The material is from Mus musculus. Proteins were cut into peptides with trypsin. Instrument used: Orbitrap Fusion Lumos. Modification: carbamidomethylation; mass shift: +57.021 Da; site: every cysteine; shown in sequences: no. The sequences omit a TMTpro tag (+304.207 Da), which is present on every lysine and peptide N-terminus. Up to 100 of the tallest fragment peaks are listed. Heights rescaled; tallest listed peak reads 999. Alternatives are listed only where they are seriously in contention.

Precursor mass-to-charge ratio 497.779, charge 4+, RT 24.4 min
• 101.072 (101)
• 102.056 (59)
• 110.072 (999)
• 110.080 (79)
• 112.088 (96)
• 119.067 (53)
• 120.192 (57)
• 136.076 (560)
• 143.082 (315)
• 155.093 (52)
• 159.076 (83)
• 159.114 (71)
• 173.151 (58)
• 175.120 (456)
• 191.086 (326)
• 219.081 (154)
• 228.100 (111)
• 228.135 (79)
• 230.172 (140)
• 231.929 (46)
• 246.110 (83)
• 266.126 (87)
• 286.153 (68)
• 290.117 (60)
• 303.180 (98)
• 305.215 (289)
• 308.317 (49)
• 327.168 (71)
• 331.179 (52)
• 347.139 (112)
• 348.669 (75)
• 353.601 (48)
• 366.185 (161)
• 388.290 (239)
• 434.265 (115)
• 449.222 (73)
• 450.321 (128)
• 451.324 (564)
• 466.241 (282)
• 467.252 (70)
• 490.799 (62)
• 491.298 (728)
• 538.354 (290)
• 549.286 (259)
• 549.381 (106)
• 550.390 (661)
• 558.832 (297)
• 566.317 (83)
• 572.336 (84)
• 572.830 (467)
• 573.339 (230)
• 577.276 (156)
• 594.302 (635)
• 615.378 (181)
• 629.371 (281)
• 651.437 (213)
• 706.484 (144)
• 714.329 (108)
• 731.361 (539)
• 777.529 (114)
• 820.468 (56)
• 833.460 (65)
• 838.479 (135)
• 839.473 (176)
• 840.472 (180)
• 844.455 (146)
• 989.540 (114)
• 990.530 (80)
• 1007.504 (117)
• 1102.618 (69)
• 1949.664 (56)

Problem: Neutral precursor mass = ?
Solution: 1987.087 Da. Working: subtract the proton mass 1.00728 from the m/z, then multiply by 4.

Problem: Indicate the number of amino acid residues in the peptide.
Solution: 10 residues long.

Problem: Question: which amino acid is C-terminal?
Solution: Arginine [R].

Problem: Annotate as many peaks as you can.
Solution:
- imm H, 110.072
- b3 2+, 491.298
- y4, 594.302
- imm Y, 136.076
- y5, 731.361
- b4 2+, 572.830
- y1, 175.120
- whole tag, 305.215
- y3, 466.241
- b5 2+, 629.371
- b2, 549.286
- y5 2+, 366.185
- y4-NH3, 577.276
- y6, 844.455
- y7, 1007.504
- b1, 434.265
- y5-NH3, 714.329
- imm Q, 101.072
- y2, 303.180
- imm R-NH3, 112.088
- internal HQ, 266.126
- y3-NH3, 449.222
- y2-NH3, 286.153
- imm E, 102.056

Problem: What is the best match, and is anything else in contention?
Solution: EDKYLHQYQR
Est. probability: 99%

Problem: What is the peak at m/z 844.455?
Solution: The peak at m/z 844.455 comes from y6, that is, the last 6 residues (LHQYQR), charge 1+.

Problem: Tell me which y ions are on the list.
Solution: y1, y2, y3, y4, y5, y6 and y7.

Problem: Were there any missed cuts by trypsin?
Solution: No cut occurred after K3, so the count is 1.

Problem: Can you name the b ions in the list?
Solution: b1, b2, b3, b4 and b5.